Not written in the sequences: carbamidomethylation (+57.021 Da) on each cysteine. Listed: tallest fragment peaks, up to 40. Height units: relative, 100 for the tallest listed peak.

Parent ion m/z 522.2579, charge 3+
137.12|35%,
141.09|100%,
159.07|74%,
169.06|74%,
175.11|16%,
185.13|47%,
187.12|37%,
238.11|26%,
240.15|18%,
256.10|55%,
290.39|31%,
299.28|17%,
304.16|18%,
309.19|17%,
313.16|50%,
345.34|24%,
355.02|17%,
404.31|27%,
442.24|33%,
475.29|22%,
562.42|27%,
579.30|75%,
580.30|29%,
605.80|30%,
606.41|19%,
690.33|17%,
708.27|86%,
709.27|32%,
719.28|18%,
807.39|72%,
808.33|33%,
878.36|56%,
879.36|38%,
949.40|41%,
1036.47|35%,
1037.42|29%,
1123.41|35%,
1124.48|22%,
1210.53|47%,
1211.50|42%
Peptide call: PASVSSSAAVEHEQR[Label:13C(6)15N(4)], near certain
PTMs: a heavy SILAC label on R15
Molecular formula: C57[13C]6H103N17[15N]4O25
Error: +0.1 ppm
Explained intensity: 78%
Cleavages seen: 11 of 14
Species: Homo sapiens
Precursor neutral mass: 1563.752 Da
Stretches of unproven order: P1-A2, H12-E13
Peak labels: 141.09 a2; 169.06 b2; 185.13 y1; 238.11 b3-H2O; 256.10 b3; 290.39 y4++; 313.16 y2; 355.02 b4 or y5++; 404.31 y6++ or y11+++; 442.24 y3 or b5; 475.29 y8++; 562.42 y10++ or b12++; 579.30 y4; 580.30 y4 M+1; 605.80 y11++; 708.27 y5; 709.27 y5 M+1; 807.39 y6; 808.33 y6 M+1; 878.36 y7; 879.36 y7 M+1; 949.40 y8; 1036.47 y9; 1037.42 y9 M+1; 1123.41 y10 or b12; 1210.53 y11; 1211.50 y11 M+1

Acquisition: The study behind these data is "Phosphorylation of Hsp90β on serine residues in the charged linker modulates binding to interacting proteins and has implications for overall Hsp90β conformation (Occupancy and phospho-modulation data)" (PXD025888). Material from Homo sapiens was analysed. Measured on Orbitrap Fusion. The fragment scans are low resolution (about ±0.5 m/z).